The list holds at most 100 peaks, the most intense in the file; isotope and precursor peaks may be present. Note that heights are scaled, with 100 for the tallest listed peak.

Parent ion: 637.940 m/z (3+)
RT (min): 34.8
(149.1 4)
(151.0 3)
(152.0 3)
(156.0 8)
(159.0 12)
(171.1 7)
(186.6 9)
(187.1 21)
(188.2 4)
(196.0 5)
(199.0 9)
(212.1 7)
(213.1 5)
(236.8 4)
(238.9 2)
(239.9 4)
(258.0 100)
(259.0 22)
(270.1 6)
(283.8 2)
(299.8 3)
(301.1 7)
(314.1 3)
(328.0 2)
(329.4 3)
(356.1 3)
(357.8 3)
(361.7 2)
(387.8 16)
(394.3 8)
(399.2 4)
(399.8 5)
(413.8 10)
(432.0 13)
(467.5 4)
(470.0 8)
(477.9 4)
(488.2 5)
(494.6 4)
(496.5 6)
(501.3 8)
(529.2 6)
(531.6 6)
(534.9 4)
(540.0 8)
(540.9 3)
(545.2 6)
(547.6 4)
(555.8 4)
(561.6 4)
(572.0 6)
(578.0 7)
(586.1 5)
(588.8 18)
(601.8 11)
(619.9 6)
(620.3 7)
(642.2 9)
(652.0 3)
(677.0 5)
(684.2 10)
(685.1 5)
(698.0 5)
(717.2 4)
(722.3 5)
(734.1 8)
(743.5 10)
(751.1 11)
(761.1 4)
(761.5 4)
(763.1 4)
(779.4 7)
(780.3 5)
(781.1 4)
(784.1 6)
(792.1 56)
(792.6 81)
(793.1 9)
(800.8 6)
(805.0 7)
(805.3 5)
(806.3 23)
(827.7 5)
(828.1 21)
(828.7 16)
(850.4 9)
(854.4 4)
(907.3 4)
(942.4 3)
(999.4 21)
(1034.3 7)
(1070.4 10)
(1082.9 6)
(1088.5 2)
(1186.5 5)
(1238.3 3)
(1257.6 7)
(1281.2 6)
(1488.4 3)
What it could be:
- DAAAPTEADAGHAGGSDDAGR, high, 99%
Monoisotopic mass: 1910.7991 Da
Share of listed intensity explained: 33%
Bond coverage: 7 of 20
Taxon: Cupriavidus necator
Measured neutral mass: 1910.798 Da
Identified fragments: 159.0: a2, 187.1: b2, 258.0: b3, 684.2: y15-H2O²⁺, 717.2: y8-NH3, 743.5: y16²⁺, 792.6: y17²⁺, 828.1: y18²⁺, 942.4: y10, 999.4: y11, 1070.4: y12

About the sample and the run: The sample is from Cupriavidus necator H16. Cupriavidus necator was grown in bioreactors on different H2:CO2 gas ratios (1:1, 3:1, 8:1) to study single cell protein and PHB production. Cell pellets were sampled on days 0, 1 and 7 for label-free proteomics to compare protein expression across gas ratios and time. Sample conditions: strain: H16 (ATCC 17699); material: cell pellet; medium: defined minimal medium DSM 55 modified. The digestion used trypsin. These spectra were measured on Orbitrap Fusion Lumos. Fragment m/z values are accurate only to about 0.5.